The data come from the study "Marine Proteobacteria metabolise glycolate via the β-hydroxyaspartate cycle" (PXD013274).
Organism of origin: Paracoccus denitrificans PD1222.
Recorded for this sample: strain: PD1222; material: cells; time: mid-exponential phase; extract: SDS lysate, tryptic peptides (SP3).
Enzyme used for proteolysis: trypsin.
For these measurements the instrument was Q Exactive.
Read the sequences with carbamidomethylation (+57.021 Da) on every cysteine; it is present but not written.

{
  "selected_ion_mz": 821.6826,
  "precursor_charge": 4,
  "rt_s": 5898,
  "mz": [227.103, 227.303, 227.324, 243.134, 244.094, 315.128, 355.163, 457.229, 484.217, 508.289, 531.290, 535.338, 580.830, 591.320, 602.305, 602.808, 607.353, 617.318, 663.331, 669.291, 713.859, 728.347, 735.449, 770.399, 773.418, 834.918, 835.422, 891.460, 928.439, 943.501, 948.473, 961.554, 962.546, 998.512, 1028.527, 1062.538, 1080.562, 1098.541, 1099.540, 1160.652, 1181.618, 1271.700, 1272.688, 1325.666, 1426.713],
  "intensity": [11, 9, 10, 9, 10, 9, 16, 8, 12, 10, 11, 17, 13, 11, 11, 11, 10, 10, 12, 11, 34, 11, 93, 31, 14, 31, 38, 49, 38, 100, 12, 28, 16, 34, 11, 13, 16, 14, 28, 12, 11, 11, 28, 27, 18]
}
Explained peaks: 943.501 y8; 1080.562 y9 +H; 1181.618 y10 +T; 1325.666 y12 +GS; 663.331 y12^2+; 1426.713 y13 +T; 713.859 y13^2+; 770.399 y14^2+ +I; 834.918 y15^2+ +E; 891.460 y16^2+ +L; 998.512 y18^2+ +DV; 1062.538 y19^2+ +Q; 1028.527 y28^3+; 735.449 b7; 961.554 b9 +PE; 1160.652 b11 +QA; 580.830 b11^2+; 1271.700 b12-NH3; 227.103 int(PE); 243.134 int(LE); 244.094 int(QD); 315.128 int(AQD); 355.163 int(PEQ); 457.229 int(DVLE); 484.217 int(PEAW); 535.338 int(PRPLA); 835.422 y15^2+ isotope
Best hit: SLPRPLAPEQAQDVLEITGSTHPEAWIATR
How sure: high
Alternative assignments: none close
Modifications: none | Formula: C145H231N41O46 | Calculated mass: 3282.6997 Da | Precursor error: +0.5 ppm | Explained intensity: 72% | Backbone bonds with an ion: 13 of 29 | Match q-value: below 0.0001 | Source protein: Tyrosine recombinase XerC (xerC, A1B4Z4) | Species: Paracoccus denitrificans | Precursor neutral mass: 3282.701 Da | Stretches of unproven order: S1-L2, P3-A7, P8-E9, Q10-A11, D13-V14, G19-S20, P23-R30